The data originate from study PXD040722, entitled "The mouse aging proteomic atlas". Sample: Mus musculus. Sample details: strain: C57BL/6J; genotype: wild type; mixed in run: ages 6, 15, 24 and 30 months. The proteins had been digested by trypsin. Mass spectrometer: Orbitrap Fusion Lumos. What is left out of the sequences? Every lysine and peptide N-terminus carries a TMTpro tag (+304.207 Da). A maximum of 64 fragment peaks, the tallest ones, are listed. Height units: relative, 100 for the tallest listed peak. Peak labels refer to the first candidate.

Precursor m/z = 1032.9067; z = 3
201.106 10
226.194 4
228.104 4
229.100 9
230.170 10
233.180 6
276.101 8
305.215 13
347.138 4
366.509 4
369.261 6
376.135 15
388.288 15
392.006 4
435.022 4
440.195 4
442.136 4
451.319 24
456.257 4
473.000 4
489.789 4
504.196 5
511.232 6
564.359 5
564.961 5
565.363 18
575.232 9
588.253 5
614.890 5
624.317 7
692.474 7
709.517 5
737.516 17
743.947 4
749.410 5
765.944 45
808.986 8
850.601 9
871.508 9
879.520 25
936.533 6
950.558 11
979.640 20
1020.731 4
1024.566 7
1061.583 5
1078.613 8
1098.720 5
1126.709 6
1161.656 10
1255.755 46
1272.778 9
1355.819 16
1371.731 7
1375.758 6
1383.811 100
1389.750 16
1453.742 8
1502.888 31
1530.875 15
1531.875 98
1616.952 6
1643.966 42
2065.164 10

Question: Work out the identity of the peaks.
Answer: 451.319 is y1 +K, 565.363 is y2 +N, 879.520 is y5 +ISN, 950.558 is y6 +A, 1078.613 is y7 +Q, 1453.742 is y10 +PMM(+15.99), 737.516 is b1 +K, 369.261 is b1²⁺, 850.601 is b2 +I, 979.640 is b3 +E, 1126.709 is b4 +F, 1255.755 is b5 +E, 1383.811 is b6 +Q, 1530.875 is b7 +F, 765.944 is b7²⁺, 1643.966 is b8 +L, 936.533 is b10²⁺ +PM, 749.410 is y4-NH3, 1061.583 is y7-NH3, 1161.656 is y8-CH4SO, 1389.750 is y10-CH4SO, 709.517 is a1, 1098.720 is a4, 1355.819 is a6, 1502.888 is a7, 201.106 is int PM-CO, 229.100 is int PM, 276.101 is int M(+15.99)Q, 347.138 is int M(+15.99)QA, 376.135 is int PMM(+15.99), 504.196 is int PMM(+15.99)Q, 575.232 is int PMM(+15.99)QA, 305.215 is cleaved tag

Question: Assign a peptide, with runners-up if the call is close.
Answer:
#1 KIEFEQFLPMM(+15.99)QAISNNK (confidence 0.95)

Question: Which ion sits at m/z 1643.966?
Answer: You are looking at b8 at m/z 1643.966, which corresponds to the first 8 residues (KIEFEQFL), charge 1+.